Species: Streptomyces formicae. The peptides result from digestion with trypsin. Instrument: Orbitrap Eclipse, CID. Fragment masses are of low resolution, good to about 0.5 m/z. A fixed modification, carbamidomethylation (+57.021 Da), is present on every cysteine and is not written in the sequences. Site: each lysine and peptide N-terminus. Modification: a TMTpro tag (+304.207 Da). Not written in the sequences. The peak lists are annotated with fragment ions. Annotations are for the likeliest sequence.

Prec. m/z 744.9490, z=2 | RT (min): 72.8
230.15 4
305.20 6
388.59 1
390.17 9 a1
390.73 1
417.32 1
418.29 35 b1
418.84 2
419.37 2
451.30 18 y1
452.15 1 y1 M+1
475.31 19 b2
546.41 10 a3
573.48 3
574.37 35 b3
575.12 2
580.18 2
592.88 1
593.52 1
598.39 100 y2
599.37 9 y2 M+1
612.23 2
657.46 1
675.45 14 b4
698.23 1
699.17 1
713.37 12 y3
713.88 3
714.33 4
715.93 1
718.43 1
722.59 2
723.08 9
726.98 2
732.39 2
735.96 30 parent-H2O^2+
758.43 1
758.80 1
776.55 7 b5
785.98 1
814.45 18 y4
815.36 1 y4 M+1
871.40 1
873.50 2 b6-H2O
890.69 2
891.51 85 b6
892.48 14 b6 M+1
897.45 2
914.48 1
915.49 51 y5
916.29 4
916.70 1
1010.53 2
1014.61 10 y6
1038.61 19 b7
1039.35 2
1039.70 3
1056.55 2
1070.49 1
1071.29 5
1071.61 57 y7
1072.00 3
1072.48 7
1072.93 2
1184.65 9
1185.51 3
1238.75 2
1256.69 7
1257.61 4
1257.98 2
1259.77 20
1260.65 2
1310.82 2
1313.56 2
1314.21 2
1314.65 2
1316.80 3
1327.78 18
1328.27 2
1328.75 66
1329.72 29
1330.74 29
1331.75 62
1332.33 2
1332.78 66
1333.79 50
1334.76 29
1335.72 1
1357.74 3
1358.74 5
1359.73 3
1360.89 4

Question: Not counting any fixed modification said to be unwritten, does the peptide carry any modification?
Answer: No, none.

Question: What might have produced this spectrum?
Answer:
1) LGVTTDFK	99%

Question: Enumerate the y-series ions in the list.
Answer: y1, y2, y3, y4, y5, y6 and y7.

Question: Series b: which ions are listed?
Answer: b1, b2, b3, b4, b5, b6 and b7.